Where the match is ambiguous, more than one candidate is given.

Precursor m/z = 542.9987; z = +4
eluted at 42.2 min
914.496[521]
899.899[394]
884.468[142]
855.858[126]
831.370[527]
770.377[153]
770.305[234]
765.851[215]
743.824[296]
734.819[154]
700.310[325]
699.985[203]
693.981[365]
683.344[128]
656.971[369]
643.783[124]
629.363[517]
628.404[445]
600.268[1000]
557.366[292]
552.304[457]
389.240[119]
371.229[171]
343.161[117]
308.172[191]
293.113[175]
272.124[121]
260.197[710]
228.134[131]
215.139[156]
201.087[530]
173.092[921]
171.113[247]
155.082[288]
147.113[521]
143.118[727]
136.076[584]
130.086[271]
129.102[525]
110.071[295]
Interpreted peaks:
147.113: y1
260.197: y2
389.240: y3
552.304: y4
683.344: y5
770.377: y6
765.851: y12++
831.370: y13++
899.899: y14++
600.268: y14+++
656.971: y16+++
699.985: y17+++
201.087: b2
272.124: b3
700.310: b12++
743.824: b13++
129.102: y1-H2O
130.086: y1-NH3
371.229: y3-H2O
734.819: b13-H2O++
173.092: a2
143.118: int. AV-CO
171.113: int. AV
293.113: int. YE
308.172: int. AVH
110.071: immonium H
136.076: immonium Y
Candidate sequences:
1. AEAVHMNRYPDDSMYELK - very strong
Mods: none; Formula: C93H141N25O31S2; Precursor mass error: -0.5 ppm; Share of listed intensity explained: 75%; Bond coverage: 12 of 17; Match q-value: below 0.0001; Measured neutral mass: 2167.966 Da; Residues whose order the peaks leave open: N7-D12

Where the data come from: The study covers Sulfurospirillum multivorans and Sulfurospirillum cavolei NBRC 109482. Conditions of this sample: material: cells; extract: crude extract, short SDS gel cleanup. Digestion of the proteins employed trypsin. Mass spectrometer: Orbitrap Fusion. Fragmentation method: HCD.